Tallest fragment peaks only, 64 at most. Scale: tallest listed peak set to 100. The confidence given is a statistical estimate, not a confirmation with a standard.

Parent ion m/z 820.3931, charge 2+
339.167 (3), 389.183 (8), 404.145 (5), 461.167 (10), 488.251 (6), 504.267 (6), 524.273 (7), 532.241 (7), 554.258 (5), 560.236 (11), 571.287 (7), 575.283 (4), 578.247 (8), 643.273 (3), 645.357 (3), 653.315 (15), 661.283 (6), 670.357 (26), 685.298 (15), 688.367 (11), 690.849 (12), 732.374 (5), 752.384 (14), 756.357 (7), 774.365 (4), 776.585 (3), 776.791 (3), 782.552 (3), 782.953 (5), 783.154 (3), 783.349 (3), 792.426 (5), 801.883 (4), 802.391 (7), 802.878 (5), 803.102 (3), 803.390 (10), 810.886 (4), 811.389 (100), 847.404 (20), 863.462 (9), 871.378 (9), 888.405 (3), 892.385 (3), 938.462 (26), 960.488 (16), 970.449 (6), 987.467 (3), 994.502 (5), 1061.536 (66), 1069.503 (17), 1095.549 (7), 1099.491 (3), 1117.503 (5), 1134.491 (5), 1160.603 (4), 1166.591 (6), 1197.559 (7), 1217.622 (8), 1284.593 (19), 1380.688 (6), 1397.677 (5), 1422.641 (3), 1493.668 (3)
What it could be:
#1 QNISQMWVETEFK | near certain
Elemental formula: C73H110N18O23S; Calculated monoisotopic mass: 1638.7712 Da; Precursor error: +0.3 ppm; Intensity explained: 44%; Bond coverage: 10 of 12; Measured neutral mass: 1638.772 Da
Annotation:
mz,ion
339.167,b(3)-NH3
524.273,y(4)
554.258,b(5)-NH3
571.287,b(5)
653.315,y(5)
685.298,b(6)-NH3
752.384,y(6)
756.357,y(12) 2+
811.389,prec-H2O 2+
871.378,b(7)-NH3
888.405,b(7)
938.462,y(7)
970.449,b(8)-NH3
987.467,b(8)
1069.503,y(8)
1099.491,b(9)-NH3
1197.559,y(9)
1284.593,y(10)
1397.677,y(11)
1493.668,b(12)

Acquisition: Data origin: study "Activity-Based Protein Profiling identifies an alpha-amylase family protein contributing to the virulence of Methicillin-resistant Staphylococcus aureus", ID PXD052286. Organism: Staphylococcus aureus. Sample details: strain: USA300 JE2; material: cells; medium: tryptic soy agar with 100 mM MgCl2; time: 24 h growth; extract: streptavidin enrichment of probe-labelled proteins. Enzymatic digestion was performed using trypsin. Acquisition: CID on LTQ Orbitrap.